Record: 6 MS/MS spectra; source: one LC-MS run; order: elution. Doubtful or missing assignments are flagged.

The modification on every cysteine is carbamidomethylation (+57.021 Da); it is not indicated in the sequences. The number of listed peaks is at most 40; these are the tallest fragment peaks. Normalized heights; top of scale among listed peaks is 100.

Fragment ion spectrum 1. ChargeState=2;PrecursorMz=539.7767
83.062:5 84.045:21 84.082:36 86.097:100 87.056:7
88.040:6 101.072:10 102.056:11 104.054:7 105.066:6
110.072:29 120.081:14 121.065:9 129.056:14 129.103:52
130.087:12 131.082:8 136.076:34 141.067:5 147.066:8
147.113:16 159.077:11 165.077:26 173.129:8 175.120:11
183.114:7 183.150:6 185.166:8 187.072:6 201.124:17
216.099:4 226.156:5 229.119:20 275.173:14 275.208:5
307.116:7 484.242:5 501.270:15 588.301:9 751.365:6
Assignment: LDVYSPE[Methyl]NK
How sure: 0.55
Explained peaks:
imm K-NH3	84.082
imm L/I	86.097
imm N	87.056
imm D	88.040
y1-H2O	129.103
y1-NH3	130.087
imm Y	136.076
y1	147.113
a2	201.124
b2	229.119
y4-NH3	484.242
y4	501.270
y5	588.301
y6	751.365

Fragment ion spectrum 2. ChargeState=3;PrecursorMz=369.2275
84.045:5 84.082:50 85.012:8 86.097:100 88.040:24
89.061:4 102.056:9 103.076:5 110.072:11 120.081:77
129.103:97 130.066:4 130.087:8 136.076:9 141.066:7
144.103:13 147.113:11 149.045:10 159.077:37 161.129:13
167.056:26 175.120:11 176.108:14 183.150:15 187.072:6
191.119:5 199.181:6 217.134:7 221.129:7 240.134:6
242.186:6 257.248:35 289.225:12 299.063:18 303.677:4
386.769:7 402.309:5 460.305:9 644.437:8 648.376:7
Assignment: DAFKELLK[Methyl]K
How sure: 0.70
Explained peaks:
imm E-H2O	84.045
imm K-NH3	84.082
imm L/I	86.097
a1	88.040
imm E	102.056
imm F	120.081
y1-H2O	129.103
y1-NH3	130.087
y1	147.113
a2	159.077
b2	187.072
y2	289.225
y6²⁺	386.769
y3	402.309
y7²⁺	460.305
y5	644.437

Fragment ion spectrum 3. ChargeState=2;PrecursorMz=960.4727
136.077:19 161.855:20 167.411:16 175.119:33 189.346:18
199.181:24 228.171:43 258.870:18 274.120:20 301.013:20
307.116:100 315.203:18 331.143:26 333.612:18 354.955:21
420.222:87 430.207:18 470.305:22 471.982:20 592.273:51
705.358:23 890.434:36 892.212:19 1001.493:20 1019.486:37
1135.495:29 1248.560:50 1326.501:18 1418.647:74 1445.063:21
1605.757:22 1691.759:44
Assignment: VKSWGLNDEGQLGDGSTR selected as M+1
How sure: 0.99
Molecular formula: C80H127N25O30
Explained peaks:
y1	175.119
b2	228.171
SW internal	274.120
b3	315.203
SWG internal	331.143
y4	420.222
y6	592.273
y7	705.358
y9	890.434
y10	1019.486
y12	1248.560
y14	1418.647
y16	1691.759

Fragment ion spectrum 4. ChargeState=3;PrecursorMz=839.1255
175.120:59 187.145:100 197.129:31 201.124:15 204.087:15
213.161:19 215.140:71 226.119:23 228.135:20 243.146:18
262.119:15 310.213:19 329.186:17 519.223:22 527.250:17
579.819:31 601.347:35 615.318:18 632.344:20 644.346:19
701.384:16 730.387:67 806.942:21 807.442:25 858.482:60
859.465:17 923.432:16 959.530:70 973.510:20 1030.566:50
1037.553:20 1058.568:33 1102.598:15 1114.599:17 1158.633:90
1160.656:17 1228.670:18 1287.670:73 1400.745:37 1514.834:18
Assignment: ITINKDNTTIIEGAATKENIQAR selected as M+1
How sure: 0.60
Close rivals: ITINKDN[Deamidated]TTIIEGAATKENIQAR (0.30)
The extra dalton could be deamidation or an isotope peak.
Source protein: Chaperonin GroEL (groEL, Q1PY41); Taxon: Kuenenia stuttgartiensis
Explained peaks (first sequence):
y1	175.120
a2	187.145
b2-H2O	197.129
b2	215.140
IN internal	228.135
NK internal	243.146
b3-H2O	310.213
TIN internal	329.186
y11²⁺	579.819
y5	601.347
y12²⁺	644.346
y6	730.387
y7	858.482
y8	959.530
y9	1030.566
b10	1114.599
y11	1158.633
y12	1287.670
y13	1400.745

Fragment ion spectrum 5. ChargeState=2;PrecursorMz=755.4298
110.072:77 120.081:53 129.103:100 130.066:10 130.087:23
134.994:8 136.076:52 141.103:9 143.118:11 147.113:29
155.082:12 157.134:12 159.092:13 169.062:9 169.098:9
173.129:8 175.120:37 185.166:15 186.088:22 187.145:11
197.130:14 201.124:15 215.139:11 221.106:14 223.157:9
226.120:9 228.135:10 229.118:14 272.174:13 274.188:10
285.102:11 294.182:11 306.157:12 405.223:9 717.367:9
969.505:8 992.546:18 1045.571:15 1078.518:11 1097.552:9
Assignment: VPAHITVGALEGAFK
How sure: 0.75
Explained peaks:
imm H	110.072
imm F	120.081
y1-H2O	129.103
y1-NH3	130.087
y1	147.113
b2	197.130
VGA internal	228.135
y2	294.182
PAH internal	306.157
b4	405.223
y10	992.546

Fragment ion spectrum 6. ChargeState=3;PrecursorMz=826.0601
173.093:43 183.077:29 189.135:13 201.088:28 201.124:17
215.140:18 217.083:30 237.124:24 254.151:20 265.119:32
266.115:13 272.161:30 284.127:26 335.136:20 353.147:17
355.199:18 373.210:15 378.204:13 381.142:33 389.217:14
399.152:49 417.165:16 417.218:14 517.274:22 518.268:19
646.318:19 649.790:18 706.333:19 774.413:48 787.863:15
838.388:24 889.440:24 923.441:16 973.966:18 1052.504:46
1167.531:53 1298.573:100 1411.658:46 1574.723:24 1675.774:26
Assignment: EATDITGITYIMDYDKEQAER[Methyl]
How sure: 0.80
Close rivals: EATDITGITYIMDYDKEQAE[Methyl]R (0.10)
These differ only in where the modification sits.
Source protein: Glutamate synthase (NADPH) large chain (KsCSTR_11170, Q1PYI0); Taxon: Kuenenia stuttgartiensis
Explained peaks (first sequence):
a2	173.093
b2-H2O	183.077
y1	189.135
b2	201.088
IT internal	215.140
TD internal	217.083
TY-CO internal	237.124
ITG-H2O internal	254.151
TY internal	265.119
ITG internal	272.161
b3-H2O	284.127
TGIT internal	373.210
ITY internal	378.204
y3	389.217
b4-H2O	399.152
b4	417.165
y4	517.274
y5	646.318
y10²⁺	649.790
y11²⁺	706.333
y6	774.413
y12²⁺	787.863
y13²⁺	838.388
y7	889.440
y15²⁺	923.441
y16²⁺	973.966
y8	1052.504
y9	1167.531
y10	1298.573
y11	1411.658
y12	1574.723
y13	1675.774

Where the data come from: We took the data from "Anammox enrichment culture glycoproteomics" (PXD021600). The study covers Candidatus Kuenenia stuttgartensis and Candidatus Brocadia sapporoensis. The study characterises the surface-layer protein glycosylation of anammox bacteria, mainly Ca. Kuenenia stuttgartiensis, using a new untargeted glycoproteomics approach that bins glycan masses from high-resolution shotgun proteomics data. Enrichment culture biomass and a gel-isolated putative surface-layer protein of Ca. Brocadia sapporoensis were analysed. The sample: material: enrichment culture biomass. The protease used was trypsin. Fragmentation was carried out by HCD, with Q Exactive as the instrument.